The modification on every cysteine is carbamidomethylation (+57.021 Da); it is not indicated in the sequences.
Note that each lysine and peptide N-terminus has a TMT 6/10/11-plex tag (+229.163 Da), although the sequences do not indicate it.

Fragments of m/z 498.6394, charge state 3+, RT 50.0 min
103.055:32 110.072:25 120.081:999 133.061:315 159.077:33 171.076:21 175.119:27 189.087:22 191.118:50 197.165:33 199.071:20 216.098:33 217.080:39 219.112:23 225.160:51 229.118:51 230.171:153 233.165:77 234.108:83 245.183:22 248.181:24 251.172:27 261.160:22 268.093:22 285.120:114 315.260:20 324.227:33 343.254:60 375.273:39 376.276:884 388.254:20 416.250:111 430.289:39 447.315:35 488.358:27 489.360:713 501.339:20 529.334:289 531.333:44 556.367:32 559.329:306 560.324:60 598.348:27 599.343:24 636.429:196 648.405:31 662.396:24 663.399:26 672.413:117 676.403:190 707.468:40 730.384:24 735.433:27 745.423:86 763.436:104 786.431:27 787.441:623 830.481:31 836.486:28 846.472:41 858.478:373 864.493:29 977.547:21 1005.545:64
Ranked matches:
1. ISELDAFLK (confidence 0.99)
Elemental formula: C64[13C]8H118N12[15N]2O19 | Error: +3.8 ppm | Matched intensity: 70% | Backbone bonds with an ion: 8 of 8 | Source protein: Proteasome activator complex subunit 1 (Psme1, Q63797) | Species: Rattus norvegicus | Precursor neutral mass: 1492.896 Da | Stretches of unproven order: none
Matched peaks: {"imm. F": 120.081, "y1": 376.276, "y2": 489.360, "b5": 787.441, "b6": 858.478, "b3": 559.329, "y3": 636.429, "cleaved tag": 230.171, "b4": 672.413, "internal-FL-CO": 233.165, "b7": 1005.545, "b1": 343.254, "internal-LD": 229.118, "internal-AF-CO": 191.118, "a3": 531.333, "y4": 707.468, "b2": 430.289, "internal-SE": 217.080, "a6": 830.481, "internal-AF": 219.112, "internal-SE-CO": 189.087, "y2^2": 245.183, "internal-FL": 261.160, "a7": 977.547, "internal-SE-H2O": 199.071, "a1": 315.260}

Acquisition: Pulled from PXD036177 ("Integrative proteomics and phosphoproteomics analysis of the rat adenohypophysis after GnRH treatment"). Species: Rattus norvegicus. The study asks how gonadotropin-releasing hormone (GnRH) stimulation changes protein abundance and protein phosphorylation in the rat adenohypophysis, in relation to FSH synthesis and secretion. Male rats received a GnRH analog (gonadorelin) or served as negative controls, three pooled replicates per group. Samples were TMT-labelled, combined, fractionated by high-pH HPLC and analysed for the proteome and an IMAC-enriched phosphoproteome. Conditions of this sample: material: adenohypophysis; multiplexed conditions: negative control and GnRH (gonadorelin) treated. The peptides result from digestion with trypsin. The mass spectrometer used was Q Exactive HF, with HCD as the fragmentation method.